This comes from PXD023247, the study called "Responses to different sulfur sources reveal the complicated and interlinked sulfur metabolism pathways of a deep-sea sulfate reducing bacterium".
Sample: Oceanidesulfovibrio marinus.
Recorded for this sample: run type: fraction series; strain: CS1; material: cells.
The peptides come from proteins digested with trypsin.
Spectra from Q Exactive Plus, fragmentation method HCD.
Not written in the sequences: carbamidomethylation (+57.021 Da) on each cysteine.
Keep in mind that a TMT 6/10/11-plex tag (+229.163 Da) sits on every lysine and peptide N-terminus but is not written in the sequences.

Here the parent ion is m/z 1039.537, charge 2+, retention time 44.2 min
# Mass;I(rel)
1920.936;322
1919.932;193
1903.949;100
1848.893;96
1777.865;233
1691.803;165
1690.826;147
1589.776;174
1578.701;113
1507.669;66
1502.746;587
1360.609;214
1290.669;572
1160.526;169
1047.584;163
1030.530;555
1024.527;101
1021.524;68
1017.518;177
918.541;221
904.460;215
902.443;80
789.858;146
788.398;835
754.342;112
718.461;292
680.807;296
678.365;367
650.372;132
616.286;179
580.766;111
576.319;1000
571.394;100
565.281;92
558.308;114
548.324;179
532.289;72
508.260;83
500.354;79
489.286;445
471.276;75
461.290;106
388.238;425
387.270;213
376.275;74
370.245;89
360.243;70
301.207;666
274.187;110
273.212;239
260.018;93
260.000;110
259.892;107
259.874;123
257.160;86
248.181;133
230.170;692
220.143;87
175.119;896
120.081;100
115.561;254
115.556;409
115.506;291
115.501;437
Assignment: ASTSPDNEEAEFAILVR (confidence 99%)
PTMs: only the fixed ones | Monoisotopic mass: 2077.0531 Da | Matched intensity: 68% | Measured neutral mass: 2077.059 Da | Stretches of unproven order: P5-D6, A10-E11
Ions assigned: b4 576.319, y1 175.119, b6 788.398, intact tag 230.170, b1 301.207, y13 1502.746, y11 1290.669, parent-H2O++ 1030.530, b3 489.286, b2 388.238, y6 718.461, a1 273.212, y16 1777.865, y8 918.541, b11 1360.609, y3 387.270, a4 548.324, y14 1589.776, b9 1160.526, b14 1691.803, y9 1047.584, y15 1690.826, b4-H2O 558.308, b13 1578.701, y2 274.187, a3 461.290, immonium F 120.081, y5 571.394, b16 1903.949, y3-NH3 370.245, y2-NH3 257.160, b7 902.443, y4 500.354, b3-H2O 471.276, a2 360.243, b12 1507.669